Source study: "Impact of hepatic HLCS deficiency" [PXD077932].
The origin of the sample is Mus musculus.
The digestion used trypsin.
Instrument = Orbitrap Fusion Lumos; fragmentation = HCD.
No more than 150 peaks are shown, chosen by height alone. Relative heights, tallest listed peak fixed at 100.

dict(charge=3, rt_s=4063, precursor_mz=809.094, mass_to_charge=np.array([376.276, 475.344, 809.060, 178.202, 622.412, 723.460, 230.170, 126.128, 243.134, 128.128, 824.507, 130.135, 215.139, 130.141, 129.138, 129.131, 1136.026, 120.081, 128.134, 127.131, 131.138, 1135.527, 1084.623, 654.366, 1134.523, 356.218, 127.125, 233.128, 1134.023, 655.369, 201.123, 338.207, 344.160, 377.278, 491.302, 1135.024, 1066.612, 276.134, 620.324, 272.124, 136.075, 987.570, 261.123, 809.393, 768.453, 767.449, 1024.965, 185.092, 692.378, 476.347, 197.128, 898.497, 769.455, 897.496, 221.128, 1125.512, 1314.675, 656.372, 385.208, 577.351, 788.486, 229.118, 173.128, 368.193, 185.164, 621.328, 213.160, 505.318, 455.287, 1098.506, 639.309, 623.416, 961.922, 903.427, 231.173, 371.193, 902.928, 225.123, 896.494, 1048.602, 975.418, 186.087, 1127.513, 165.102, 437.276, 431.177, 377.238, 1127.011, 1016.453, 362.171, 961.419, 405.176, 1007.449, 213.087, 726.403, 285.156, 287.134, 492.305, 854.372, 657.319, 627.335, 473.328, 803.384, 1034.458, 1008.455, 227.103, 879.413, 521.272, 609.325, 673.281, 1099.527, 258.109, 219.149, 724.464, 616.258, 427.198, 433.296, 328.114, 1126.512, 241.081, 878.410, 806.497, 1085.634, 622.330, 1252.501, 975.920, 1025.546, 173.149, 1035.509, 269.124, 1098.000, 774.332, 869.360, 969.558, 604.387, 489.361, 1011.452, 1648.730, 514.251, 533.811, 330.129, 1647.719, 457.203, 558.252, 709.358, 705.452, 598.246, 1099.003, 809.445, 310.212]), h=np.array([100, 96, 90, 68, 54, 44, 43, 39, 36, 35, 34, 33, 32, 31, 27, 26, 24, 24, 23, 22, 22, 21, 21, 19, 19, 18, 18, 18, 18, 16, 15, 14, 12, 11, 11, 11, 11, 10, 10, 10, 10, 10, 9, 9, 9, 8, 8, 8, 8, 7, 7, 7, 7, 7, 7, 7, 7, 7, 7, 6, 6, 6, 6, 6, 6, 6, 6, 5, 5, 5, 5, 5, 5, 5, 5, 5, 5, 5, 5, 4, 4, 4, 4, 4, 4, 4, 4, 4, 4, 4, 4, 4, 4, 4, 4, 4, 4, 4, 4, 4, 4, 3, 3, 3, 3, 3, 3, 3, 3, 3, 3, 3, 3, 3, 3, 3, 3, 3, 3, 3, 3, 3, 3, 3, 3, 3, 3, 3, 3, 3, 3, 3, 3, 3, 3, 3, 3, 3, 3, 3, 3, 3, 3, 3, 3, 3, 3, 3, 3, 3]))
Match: EILVGDVGQTVDDPYTTFVK(tmt) (very strong)
Modifications: a TMT 6/10/11-plex tag on K20
Calculated mass: 2424.2627 Da
Bond coverage: 13 of 19
Protein match: Cofilin-1 (Cfl1, P18760)
Order taken from the database: E1-I2, G5-D6, G8-V11
Assignments:
376.28: y(1)
475.34: y(2)
622.41: y(3)
723.46: y(4)
824.51: y(5)
987.57: y(6)
1084.62: y(7)
1314.68: y(9)
243.13: b(2)
356.22: b(3)
455.29: b(4)
627.34: b(6)
726.40: b(7)
705.45: y(4)-H2O
806.50: y(5)-H2O
969.56: y(6)-H2O
1066.61: y(7)-H2O
533.81: y(7)-H2O(2+)
225.12: b(2)-H2O
338.21: b(3)-H2O
437.28: b(4)-H2O
609.33: b(6)-H2O
215.14: a(2)
173.13: TV-CO internal
185.09: DP-CO internal
185.16: LV-CO internal
186.09: GQ internal
201.12: TV internal
213.09: DP internal
213.16: LV internal
233.13: PY-CO internal
261.12: PY internal
269.12: GQT-H2O internal
272.12: VGD internal
285.16: VGQ internal
287.13: GQT internal
328.11: DDP internal
330.13: VDD internal
344.16: PYT-H2O internal
362.17: PYT internal
371.19: VGDV internal
385.21: LVGD internal
431.18: TVDD internal
709.36: PYTTFV internal
120.08: Imm-F
136.08: Imm-Y
230.17: tag ion
126.13: reporter ion
127.13: reporter ion
127.13: reporter ion
128.13: reporter ion
128.13: reporter ion
129.13: reporter ion
129.14: reporter ion
130.14: reporter ion
130.14: reporter ion
131.14: reporter ion
231.17: tag ion M+1
377.28: y(1) M+1
476.35: y(2) M+1
623.42: y(3) M+1
724.46: y(4) M+1
1085.63: y(7) M+1